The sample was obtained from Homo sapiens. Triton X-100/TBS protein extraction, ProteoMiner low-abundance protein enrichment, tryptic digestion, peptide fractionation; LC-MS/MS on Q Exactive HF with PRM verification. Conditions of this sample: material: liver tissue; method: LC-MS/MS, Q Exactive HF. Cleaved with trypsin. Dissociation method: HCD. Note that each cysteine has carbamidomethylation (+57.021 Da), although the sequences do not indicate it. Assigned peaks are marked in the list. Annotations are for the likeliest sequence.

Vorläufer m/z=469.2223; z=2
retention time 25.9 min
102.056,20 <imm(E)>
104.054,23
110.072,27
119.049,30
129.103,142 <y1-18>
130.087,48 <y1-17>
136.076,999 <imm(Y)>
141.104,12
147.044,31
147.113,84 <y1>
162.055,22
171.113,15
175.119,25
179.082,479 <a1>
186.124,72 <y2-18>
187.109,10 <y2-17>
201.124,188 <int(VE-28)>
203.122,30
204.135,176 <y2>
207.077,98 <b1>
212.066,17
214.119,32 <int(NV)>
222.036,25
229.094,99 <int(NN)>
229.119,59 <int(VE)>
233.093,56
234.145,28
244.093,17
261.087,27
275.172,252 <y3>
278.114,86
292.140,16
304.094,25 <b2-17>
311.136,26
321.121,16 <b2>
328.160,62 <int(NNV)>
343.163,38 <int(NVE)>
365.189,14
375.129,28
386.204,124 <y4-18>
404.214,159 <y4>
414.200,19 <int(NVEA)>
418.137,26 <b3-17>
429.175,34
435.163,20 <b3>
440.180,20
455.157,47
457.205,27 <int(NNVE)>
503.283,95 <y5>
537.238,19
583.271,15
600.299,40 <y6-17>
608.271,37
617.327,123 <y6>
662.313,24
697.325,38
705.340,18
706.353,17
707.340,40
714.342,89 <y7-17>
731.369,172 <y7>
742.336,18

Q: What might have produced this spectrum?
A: {"[Carbamyl]-YNNVEAGK": "99%"}

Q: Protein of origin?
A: Hydroxymethylglutaryl-CoA synthase, mitochondrial (HMGCS2, P54868), residues 76 to 83.

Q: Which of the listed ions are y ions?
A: y1, y2, y3, y4, y5, y6 and y7.